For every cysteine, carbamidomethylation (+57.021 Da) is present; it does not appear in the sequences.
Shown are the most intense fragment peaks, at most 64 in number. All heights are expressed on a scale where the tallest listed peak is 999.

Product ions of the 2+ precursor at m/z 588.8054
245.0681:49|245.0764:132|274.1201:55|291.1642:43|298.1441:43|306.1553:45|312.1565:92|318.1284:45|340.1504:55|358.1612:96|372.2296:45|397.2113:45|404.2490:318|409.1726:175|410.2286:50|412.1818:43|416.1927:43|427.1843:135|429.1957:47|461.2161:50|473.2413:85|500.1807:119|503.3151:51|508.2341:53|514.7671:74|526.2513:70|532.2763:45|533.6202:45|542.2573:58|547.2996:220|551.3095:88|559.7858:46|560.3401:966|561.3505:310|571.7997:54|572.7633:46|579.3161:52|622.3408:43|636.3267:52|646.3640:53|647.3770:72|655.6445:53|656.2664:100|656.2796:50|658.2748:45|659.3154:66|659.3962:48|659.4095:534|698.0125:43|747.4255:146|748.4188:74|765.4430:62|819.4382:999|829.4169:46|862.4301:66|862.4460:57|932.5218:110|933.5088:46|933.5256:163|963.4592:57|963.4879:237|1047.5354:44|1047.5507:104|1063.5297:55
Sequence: EDICVGVLSGK
ID confidence: firm, 99%
Lower-ranked matches: none close
PTMs: only the fixed ones
Elemental formula: C49H85N13O18S
Calculated mass: 1175.5856 Da
Bonds covered: 8 of 10
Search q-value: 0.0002
Source protein: SCP2 domain-containing protein (NEF87_003518, A0ABY6HUN1)
Location: 86-96
Measured neutral mass: 1175.596 Da
Residues the ladder does not order: S9-K11
Peak annotations:
819.4382 → y8
560.3401 → y6
659.4095 → y7
404.2490 → y4
245.0764 → b2
500.1807 → b4-H2O
932.5218 → y9
1047.5507 → y10
656.2664 → b6-H2O
358.1612 → b3
274.1201 → IC internal
340.1504 → b3-H2O
503.3151 → y5
410.2286 → y8^2+
416.1927 → CVGV internal
291.1642 → y3

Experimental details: The sample material stems from Candidatus Lokiarchaeum ossiferum. The study asks which proteins interact with the archaeal actin homologue (Lokiactin) in the Asgard archaeon Candidatus Lokiarchaeum ossiferum, as part of work on actin-dependent protrusion dynamics and crawling motility. Formaldehyde-crosslinked enrichment cultures were lysed, and Lokiactin complexes were immunoprecipitated with an anti-Lokiactin antibody, with IgG beads as the negative control, in replicate pull-downs. Recorded for this sample: material: formaldehyde-crosslinked cell lysate; treatment: IgG beads (control); extract: immunoprecipitation, on-bead digest. Proteins were cut into peptides with trypsin. Acquired on timsTOF HT.